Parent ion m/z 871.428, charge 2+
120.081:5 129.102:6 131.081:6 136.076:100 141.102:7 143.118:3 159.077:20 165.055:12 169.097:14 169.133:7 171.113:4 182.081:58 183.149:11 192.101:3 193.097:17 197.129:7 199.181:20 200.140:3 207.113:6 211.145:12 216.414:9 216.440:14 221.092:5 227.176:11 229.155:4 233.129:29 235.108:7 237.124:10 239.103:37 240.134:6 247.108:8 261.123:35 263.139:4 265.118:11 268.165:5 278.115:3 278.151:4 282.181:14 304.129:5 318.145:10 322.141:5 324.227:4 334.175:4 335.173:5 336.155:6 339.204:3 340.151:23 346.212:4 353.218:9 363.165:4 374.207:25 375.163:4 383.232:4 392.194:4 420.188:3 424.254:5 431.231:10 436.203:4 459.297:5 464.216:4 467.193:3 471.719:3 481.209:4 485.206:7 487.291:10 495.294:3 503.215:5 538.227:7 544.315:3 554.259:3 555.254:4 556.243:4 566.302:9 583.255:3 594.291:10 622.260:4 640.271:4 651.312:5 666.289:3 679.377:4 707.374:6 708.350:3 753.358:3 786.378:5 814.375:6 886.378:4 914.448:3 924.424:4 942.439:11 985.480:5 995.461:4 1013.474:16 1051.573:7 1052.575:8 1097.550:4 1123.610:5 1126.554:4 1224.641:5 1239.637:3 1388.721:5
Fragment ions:
| m/z | ion |
|---|---|
| 182.081 | y1 |
| 239.103 | y2 |
| 340.151 | y3 |
| 503.215 | y4 |
| 227.176 | b2 |
| 324.227 | b3 |
| 487.291 | b4 |
| 1097.550 | b10 |
| 1239.637 | b12 |
| 221.092 | y2-H2O |
| 322.141 | y3-H2O |
| 485.206 | y4-H2O |
| 556.243 | y5-H2O |
| 199.181 | a2 |
| 459.297 | a4 |
| 278.115 | int(GYG) |
| 318.145 | int(AYT-H2O) |
| 334.175 | int(YLG) |
| 336.155 | int(AYT) |
| 363.165 | int(YGAA) |
| 374.207 | int(LPY) |
| 431.231 | int(PYLG) |
| 594.291 | int(PYLGY) |
| 651.312 | int(PYLGYG) |
| 136.076 | immonium Y |
ID: ILPYLGYGYGAAYTGY
Certainty: 99%
Lower-ranked matches: none
Bond coverage: 8 of 15 | Species: Hermetia illucens | Measured neutral mass: 1740.841 Da

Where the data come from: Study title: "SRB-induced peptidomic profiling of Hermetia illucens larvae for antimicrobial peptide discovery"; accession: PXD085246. Sample source (organism): Hermetia illucens. Recorded for this sample: material: whole larvae; time: fifth-instar larvae, 24 h after challenge; treatment: untreated control; extract: 8 M urea lysate, ultrafiltration filtrate (peptides). The spectra come from peptides that were not subjected to protease digestion. Mass spectrometer Q Exactive HF-X, fragmentation HCD.